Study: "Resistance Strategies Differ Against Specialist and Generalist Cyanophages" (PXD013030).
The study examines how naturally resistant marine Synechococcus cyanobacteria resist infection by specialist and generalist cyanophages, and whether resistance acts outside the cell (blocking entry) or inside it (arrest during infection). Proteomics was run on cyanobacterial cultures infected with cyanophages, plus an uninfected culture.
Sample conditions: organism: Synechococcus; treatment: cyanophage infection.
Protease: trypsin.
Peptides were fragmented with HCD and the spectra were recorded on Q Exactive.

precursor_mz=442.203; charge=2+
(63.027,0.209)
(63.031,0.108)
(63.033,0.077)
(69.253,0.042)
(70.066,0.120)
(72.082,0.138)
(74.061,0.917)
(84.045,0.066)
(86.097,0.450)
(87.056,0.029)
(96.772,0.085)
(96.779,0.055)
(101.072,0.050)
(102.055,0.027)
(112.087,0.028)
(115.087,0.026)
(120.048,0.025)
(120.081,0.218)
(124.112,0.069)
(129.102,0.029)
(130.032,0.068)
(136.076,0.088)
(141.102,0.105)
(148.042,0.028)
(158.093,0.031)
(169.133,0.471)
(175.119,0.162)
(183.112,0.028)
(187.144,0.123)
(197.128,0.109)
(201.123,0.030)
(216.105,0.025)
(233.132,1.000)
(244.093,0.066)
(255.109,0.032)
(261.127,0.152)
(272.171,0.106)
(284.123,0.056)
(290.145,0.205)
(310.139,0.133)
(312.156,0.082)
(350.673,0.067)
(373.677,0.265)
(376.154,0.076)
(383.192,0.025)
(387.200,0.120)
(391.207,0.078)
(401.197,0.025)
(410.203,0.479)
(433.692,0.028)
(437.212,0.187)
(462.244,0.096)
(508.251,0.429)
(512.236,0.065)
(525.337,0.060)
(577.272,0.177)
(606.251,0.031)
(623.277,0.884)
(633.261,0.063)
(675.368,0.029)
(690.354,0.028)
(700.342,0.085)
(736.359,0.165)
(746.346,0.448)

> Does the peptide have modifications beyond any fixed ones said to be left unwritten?
Yes, the peptide is modified: oxidation on M1 and formylation on S6.

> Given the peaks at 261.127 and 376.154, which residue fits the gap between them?
The gap equals 115.027 and corresponds to aspartate (D), which has a residue mass of 115.027.

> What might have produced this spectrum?
M[+15.9949]LDAFS[+27.9949]R
Estimated confidence: probable, 90%
Also possible: none in contention

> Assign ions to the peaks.
175.119: y1+ +R, 290.145: y2+ +S[+27.9949], 437.212: y3+ +F, 508.251: y4+ +A, 623.277: y5+ +D, 736.359: y6+ +L, 261.127: b2+ +M[+15.9949]L, 376.154: b3+ +D, 158.093: y1-NH3+, 606.251: y5-NH3+, 197.128: b2-CH4SO+, 312.156: b3-CH4SO+, 383.192: b4-CH4SO+, 120.048: a1+, 233.132: a2+, 410.203: parent-CH4SO++, 433.692: parent-NH3++, 86.097: immonium L/I, 112.087: immonium R-NH3, 120.081: immonium F

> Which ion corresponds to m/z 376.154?
The m/z 376.154 peak is b3+, meaning the first 3 residues (MLD), charge 1+.

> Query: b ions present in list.
b2 and b3.

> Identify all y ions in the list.
y1, y2, y3, y4, y5 and y6.